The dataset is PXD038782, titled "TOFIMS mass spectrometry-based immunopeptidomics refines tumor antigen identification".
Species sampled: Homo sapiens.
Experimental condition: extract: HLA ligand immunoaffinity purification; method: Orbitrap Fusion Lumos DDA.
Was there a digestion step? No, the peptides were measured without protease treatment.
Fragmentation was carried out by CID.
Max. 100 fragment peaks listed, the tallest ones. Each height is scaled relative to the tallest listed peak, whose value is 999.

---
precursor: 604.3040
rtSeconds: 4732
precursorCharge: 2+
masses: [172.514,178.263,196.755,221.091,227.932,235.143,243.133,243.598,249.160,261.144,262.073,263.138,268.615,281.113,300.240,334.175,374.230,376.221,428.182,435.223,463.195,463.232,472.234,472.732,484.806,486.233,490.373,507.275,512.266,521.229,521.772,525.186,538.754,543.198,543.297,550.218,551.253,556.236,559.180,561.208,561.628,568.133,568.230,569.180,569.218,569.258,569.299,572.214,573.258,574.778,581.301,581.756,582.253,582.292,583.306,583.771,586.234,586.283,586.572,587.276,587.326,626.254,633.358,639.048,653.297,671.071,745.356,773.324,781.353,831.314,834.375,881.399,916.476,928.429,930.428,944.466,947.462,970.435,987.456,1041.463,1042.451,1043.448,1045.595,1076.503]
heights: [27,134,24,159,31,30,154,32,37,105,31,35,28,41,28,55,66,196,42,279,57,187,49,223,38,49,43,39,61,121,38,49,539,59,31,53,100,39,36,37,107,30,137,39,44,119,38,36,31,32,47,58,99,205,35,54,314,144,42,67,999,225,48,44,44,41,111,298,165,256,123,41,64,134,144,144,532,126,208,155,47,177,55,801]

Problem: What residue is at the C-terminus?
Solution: Residue: leucine or isoleucine (L/I).

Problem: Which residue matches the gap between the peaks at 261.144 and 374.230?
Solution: The gap comes to 113.086. The residue that fits is leucine or isoleucine (L/I), residue mass 113.084.

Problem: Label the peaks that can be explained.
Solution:
261.144  y2 +EI
374.230  y3 +L
916.476  y8
486.233  b5
834.375  b8 +SNF
947.462  b9 +L
1076.503  b10 +E
243.133  y2-H2O
930.428  b9-NH3

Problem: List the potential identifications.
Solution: AYGPPSNFLEI [0.99]

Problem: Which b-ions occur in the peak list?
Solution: b5, b8, b9 and b10.

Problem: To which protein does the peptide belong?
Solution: Sorting nexin-3 (SNX3, O60493), residues 21 to 31 (other genes whose proteins hold it: 1).